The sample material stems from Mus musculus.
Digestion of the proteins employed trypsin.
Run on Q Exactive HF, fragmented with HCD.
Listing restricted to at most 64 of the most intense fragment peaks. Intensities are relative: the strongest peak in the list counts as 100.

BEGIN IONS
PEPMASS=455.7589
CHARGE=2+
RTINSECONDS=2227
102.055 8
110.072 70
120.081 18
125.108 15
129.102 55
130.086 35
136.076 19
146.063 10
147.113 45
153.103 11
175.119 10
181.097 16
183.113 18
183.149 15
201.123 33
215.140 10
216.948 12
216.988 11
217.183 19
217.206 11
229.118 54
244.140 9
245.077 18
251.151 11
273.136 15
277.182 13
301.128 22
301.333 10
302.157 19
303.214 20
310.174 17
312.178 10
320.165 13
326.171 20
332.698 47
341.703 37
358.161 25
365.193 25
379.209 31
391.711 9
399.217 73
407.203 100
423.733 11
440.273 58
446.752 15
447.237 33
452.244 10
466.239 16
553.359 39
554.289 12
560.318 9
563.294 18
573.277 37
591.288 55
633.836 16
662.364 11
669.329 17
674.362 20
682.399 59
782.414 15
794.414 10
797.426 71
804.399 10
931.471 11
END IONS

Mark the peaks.
y1+	147.113
y2+	303.214
y3+	440.273
y4+	553.359
y4++	277.182
y5+	682.399
y5++	341.703
y6+	797.426
y6++	399.217
b2+	229.118
b3+	358.161
y1-H2O+	129.102
y1-NH3+	130.086
y5-H2O++	332.698
a2+	201.123
precursor-H2O++	446.752
int(DE)	245.077
int(LH)	251.151
imm. E	102.055
imm. H	110.072

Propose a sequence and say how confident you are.
LDELHRK (98%)

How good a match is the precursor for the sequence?
Theory gives m/z 455.7589; the error is then 0.0 ppm.